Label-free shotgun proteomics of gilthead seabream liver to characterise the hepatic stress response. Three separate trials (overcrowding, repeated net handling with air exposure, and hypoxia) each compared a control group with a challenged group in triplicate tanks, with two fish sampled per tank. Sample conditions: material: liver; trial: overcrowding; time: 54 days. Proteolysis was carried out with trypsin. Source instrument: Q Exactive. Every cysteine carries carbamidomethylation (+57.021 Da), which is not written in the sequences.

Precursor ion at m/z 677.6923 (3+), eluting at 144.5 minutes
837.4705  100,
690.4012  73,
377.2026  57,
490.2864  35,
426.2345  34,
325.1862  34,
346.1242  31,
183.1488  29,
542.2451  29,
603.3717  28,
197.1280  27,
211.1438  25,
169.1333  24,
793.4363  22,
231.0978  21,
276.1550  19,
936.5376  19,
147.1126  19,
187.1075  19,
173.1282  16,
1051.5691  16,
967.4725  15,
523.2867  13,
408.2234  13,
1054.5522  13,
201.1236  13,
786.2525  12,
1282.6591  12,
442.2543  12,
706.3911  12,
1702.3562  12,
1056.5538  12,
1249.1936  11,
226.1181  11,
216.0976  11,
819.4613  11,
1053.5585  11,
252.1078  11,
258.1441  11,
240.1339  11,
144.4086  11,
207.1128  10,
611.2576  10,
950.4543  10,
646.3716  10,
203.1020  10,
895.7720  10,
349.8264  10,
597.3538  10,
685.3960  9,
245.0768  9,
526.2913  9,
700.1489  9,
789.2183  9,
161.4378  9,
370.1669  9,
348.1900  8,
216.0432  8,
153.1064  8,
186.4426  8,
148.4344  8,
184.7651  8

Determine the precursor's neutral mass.
Applying (m/z − 1.00728) × 3 yields 2030.055 Da.

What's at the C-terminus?
K (lysine).

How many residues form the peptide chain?
Residues: 19.

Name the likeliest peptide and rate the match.
GAPLNTPVTEDVFSILTEK
Reliability: 99%

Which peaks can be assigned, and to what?
837.4705 → y7
690.4012 → y6
377.2026 → y3
490.2864 → y4
426.2345 → int(PLNT)
325.1862 → int(PLN)
346.1242 → int(TED)
542.2451 → int(PVTED)
603.3717 → y5
276.1550 → y2
936.5376 → y8
147.1126 → y1
1051.5691 → y9
523.2867 → int(PLNTP)
226.1181 → b3
819.4613 → y7-H2O
258.1441 → y2-H2O
526.2913 → y9++
348.1900 → int(FSI)

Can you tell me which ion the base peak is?
You are looking at y7 at m/z 837.4705, which corresponds to the last 7 residues (FSILTEK), charge 1+.

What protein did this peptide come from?
Electron transfer flavoprotein-ubiquinone oxidoreductase (ETFDH, A0A671VQ53), residues 147 to 165.

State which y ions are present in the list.
y1, y2, y3, y4, y5, y6, y7, y8 and y9.